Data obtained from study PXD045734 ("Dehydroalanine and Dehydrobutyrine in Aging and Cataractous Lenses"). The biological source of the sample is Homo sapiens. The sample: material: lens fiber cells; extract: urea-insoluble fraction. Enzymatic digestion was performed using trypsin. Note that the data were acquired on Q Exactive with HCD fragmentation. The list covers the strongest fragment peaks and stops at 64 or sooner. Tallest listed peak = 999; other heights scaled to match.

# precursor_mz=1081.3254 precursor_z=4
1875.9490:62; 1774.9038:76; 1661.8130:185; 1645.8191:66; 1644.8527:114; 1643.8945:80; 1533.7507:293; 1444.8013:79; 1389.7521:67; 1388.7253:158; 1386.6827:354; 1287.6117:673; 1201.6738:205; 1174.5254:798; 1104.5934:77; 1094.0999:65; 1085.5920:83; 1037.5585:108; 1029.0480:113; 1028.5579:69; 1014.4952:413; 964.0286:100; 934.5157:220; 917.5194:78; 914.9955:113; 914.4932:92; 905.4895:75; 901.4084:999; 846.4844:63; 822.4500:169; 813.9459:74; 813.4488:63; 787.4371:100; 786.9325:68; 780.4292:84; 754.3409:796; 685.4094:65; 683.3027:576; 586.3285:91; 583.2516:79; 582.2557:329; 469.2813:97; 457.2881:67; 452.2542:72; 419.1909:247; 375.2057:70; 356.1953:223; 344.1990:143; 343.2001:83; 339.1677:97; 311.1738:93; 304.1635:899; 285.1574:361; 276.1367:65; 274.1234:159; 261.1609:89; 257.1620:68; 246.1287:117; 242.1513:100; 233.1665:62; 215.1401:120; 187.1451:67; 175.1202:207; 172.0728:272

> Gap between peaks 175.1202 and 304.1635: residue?
The residue matching the gap of 129.0433 is glutamate (E), residue mass 129.0426.

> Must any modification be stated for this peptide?
Modified: yes (carbamidomethylation on C31).

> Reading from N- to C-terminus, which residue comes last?
Arginine, symbol R.

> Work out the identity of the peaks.
175.12 y1, 304.16 y2, 419.19 y3, 582.26 y4, 683.30 y5, 754.34 y6, 901.41 y7, 1014.50 y8, 1174.53 y9, 1287.61 y10, 1386.68 y11, 1533.75 y12, 1661.81 y13, 1774.90 y14, 1875.95 y15, 172.07 b2, 285.16 b3, 356.20 b4, 469.28 b5, 934.52 b9, 1201.67 b12, 1444.80 b15, 786.93 b16^2, 1643.89 b17, 822.45 b17^2, 1037.56 b21^2, 1094.10 b22^2, 339.17 b4-17, 452.25 b5-17, 780.43 b8-17, 813.45 b17-18^2, 813.95 b17-17^2, 914.49 b19-18^2, 915.00 b19-17^2, 964.03 b20-18^2, 1028.56 b21-18^2, 1029.05 b21-17^2, 257.16 a3, 187.15 internal-TL-28, 215.14 internal-TL, 233.17 internal-IF-28, 242.15 internal-LQ, 246.13 internal-LC(+57.02)-28, 261.16 internal-IF, 274.12 internal-LC(+57.02), 276.14 internal-QF, 343.20 internal-TLQ, 375.21 internal-QFV, 787.44 b16^2 iso1

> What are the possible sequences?
GNLALNTLHPAVSVGQATTVEIFLTLQFVLC(+57.02)IFATYDER
Confidence in the match: 99%

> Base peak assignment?
The peak at m/z 901.4084 comes from y7, that is, the last 7 residues (FATYDER), charge 1+.